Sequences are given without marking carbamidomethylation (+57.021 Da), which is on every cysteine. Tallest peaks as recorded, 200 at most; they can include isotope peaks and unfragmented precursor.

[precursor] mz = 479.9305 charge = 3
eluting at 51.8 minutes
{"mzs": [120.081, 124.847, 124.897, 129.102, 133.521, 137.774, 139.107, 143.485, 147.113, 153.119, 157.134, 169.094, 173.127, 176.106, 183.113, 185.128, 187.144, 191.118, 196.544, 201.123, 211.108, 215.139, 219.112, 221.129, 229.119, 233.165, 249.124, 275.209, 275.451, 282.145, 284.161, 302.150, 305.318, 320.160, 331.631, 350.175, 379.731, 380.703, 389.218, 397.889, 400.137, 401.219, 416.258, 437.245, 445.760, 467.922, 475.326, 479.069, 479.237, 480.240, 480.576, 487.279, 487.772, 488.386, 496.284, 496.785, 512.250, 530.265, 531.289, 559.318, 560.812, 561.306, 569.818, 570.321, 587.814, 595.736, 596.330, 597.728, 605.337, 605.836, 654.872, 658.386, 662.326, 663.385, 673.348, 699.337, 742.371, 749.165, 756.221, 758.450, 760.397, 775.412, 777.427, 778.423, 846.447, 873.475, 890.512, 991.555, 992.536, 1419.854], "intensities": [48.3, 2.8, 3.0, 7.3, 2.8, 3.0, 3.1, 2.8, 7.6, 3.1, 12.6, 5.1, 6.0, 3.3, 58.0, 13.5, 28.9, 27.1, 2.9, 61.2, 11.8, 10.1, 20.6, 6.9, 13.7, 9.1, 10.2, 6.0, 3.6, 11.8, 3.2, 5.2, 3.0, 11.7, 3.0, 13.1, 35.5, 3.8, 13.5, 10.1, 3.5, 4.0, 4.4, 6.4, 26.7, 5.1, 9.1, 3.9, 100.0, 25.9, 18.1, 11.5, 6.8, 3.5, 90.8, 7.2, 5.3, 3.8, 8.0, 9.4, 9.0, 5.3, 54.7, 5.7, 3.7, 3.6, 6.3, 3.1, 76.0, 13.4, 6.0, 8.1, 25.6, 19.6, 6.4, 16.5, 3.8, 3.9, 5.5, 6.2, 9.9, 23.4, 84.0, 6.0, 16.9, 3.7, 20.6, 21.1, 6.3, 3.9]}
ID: EVAFTINGMSLKK (0.99)
Modifications: none | Elemental formula: C64H108N16O19S | Calculated mass: 1436.7697 Da | Precursor error: -0.0 ppm | Matched intensity: 60% | Bonds covered: 10 of 12 | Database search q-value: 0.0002 | Species: Schizosaccharomyces pombe | Observed mass: 1436.770 Da
Peak identities: 147.113 [y1] | 275.209 [y2] | 475.326 [y4] | 663.385 [y6] | 777.427 [y7] | 389.218 [y7++] | 890.512 [y8] | 445.760 [y8++] | 991.555 [y9] | 496.284 [y9++] | 569.818 [y10++] | 605.337 [y11++] | 654.872 [y12++] | 229.119 [b2] | 129.102 [y1-H2O] | 760.397 [y7-NH3] | 380.703 [y7-NH3++] | 437.245 [y8-NH3++] | 487.279 [y9-H2O++] | 487.772 [y9-NH3++] | 560.812 [y10-H2O++] | 561.306 [y10-NH3++] | 596.330 [y11-H2O++] | 211.108 [b2-H2O] | 282.145 [b3-H2O] | 530.265 [b5-H2O] | 201.123 [a2] | 187.144 [TI-CO internal] | 191.118 [AF-CO internal] | 215.139 [TI internal] | 219.112 [AF internal] | 221.129 [FT-CO internal] | 249.124 [FT internal] | 302.150 [AFT-H2O internal] | 320.160 [AFT internal] | 120.081 [immonium F] | 496.785 [y9++ M+1] | 570.321 [y10++ M+1] | 605.836 [y11++ M+1] | 778.423 [y7 M+1]

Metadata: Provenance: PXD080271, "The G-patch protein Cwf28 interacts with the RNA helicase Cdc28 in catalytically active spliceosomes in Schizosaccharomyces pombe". Sample source (organism): Schizosaccharomyces pombe. Protease for the digest: trypsin. Which instrument and fragmentation? LTQ Orbitrap Elite and HCD.